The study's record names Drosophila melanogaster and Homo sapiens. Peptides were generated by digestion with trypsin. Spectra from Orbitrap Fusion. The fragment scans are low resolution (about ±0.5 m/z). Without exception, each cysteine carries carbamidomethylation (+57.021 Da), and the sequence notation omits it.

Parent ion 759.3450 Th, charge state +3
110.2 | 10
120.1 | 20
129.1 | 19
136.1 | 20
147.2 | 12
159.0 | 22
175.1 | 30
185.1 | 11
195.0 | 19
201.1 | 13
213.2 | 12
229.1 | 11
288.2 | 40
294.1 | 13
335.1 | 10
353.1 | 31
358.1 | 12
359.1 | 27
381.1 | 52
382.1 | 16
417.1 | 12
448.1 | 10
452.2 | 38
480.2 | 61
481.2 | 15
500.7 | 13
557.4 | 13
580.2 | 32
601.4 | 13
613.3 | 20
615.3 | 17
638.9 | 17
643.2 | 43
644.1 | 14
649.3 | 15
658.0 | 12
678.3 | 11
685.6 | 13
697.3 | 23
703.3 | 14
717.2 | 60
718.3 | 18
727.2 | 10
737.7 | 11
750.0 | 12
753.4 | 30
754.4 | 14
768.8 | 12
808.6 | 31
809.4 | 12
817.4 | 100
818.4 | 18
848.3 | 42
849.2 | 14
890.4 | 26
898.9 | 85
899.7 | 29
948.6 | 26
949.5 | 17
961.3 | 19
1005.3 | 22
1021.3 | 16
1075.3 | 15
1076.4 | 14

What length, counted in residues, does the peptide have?
19 residues long.

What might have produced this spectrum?
1. ADGHVYPMENSNLMHYEIR (99%)

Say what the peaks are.
  175.1 y1 +R
  288.2 y2 +I
  417.1 y3 +E
  580.2 y4 +Y
  717.2 y5 +H
  359.1 y5 2+
  848.3 y6 +M
  961.3 y7 +L
  1075.3 y8 +N
  638.9 y10 2+ +NS
  703.3 y11 2+ +E
  768.8 y12 2+ +M
  817.4 y13 2+ +P
  898.9 y14 2+ +Y
  948.6 y15 2+ +V
  381.1 b4
  480.2 b5 +V
  643.2 b6 +Y
  500.7 b9 2+ +PME
  601.4 b11 2+ +NS
  649.3 b12-H2O 2+
  159.0 a2
  353.1 a4
  615.3 a6
  753.4 parent-H2O 3+
  136.1 imm(Y)
  382.1 b4 iso1
  481.2 b5 iso1
  644.1 b6 iso1
  718.3 y5 iso1
  849.2 y6 iso1

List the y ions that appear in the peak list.
y1, y2, y3, y4, y5, y6, y7, y8, y10, y11, y12, y13, y14 and y15.

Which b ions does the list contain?
b4, b5, b6, b9 and b11.